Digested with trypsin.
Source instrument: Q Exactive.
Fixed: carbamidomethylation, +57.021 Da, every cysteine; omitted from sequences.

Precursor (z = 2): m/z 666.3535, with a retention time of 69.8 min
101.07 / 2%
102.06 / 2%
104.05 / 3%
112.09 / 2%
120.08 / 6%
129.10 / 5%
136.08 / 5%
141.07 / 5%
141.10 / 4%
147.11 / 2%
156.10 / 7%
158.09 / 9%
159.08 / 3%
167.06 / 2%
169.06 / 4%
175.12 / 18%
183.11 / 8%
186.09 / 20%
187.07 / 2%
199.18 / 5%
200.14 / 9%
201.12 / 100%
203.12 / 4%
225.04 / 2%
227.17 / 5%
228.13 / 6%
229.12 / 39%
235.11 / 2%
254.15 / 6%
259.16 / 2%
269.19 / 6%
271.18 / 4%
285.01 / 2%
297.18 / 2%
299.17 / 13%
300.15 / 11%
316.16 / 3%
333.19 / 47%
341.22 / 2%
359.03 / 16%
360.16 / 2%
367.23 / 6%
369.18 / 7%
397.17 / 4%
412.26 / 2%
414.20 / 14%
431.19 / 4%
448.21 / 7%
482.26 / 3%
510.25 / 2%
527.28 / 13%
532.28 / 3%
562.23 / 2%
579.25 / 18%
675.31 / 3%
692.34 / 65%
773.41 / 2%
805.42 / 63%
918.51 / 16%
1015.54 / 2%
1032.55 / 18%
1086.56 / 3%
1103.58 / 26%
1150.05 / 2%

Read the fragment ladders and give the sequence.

The precursor ion at m/z 666.3535 carries charge 2+, so its neutral mass is 1330.692 Da.

y ions: C-terminus first, starting mass water plus a proton (19.018):
y1 175.12: +156.10 = R
y3 333.19: +158.07 = perhaps A + S, or G + T (order unknown)
y4 448.21: +115.02 = D
y5 579.25: +131.04 = M
y6 692.34: +113.09 = L/I
y7 805.42: +113.08 = L/I
y8 918.51: +113.09 = L/I
y9 1032.55: +114.04 = N
y10 1103.58: +71.03 = A
The last y ion falls 228.12 short of MH+, which corresponds to perhaps D + L/I, or E + V (order unknown)

From the N-terminus, the b series, with one proton (1.007) as its origin:
b2 229.12: +228.11 = perhaps D + L/I, or E + V, or M + P (order unknown)
b3 300.15: +71.03 = A
b4 414.20: +114.05 = N
b5 527.28: +113.08 = L/I
b(n) 1086.56: +559.28 = a gap that this step does not resolve
MH+ less water exceeds the last b ion by 227.13, corresponding to perhaps A + R, or L/I + N, or Q + V (order unknown)

From b 1086.56, y 333.19 and the neutral mass: 87.04 = S
From b 1086.56, y 175.12 and the neutral mass: 71.03 = A

So far the sequence reads [228.11]ANLLLMDSAR, with masses in place of the unread parts. Any L could be I.

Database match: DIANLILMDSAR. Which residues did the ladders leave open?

228.11 Da is DI, whose residues add up to 228.111.
Its calculated mass is 1330.691 Da, and the precursor gives 1330.692.

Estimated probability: 0.99
Annotation: 201.12 [a2], 692.34 [y6], 805.42 [y7], 333.19 [y3], 229.12 [b2], 1103.58 [y10], 186.09 [AN internal], 1032.55 [y9], 579.25 [y5], 175.12 [y1], 918.51 [y8], 414.20 [b4], 527.28 [b5], 299.17 [IAN internal], 300.15 [b3], 158.09 [y1-NH3], 200.14 [NL-CO internal], 448.21 [y4], 228.13 [NL internal], 227.17 [LI internal], 199.18 [LI-CO internal], 141.07 [SA-H2O internal], 431.19 [y4-NH3], 397.17 [b4-NH3], 104.05 [immonium M], 159.08 [SA internal], 675.31 [y6-NH3], 1086.56 [b10], 316.16 [y3-NH3], 360.16 [LMD internal], 341.22 [NLI internal], 412.26 [IANL internal], 510.25 [b5-NH3], 562.23 [y5-NH3], 112.09 [immonium R-NH3]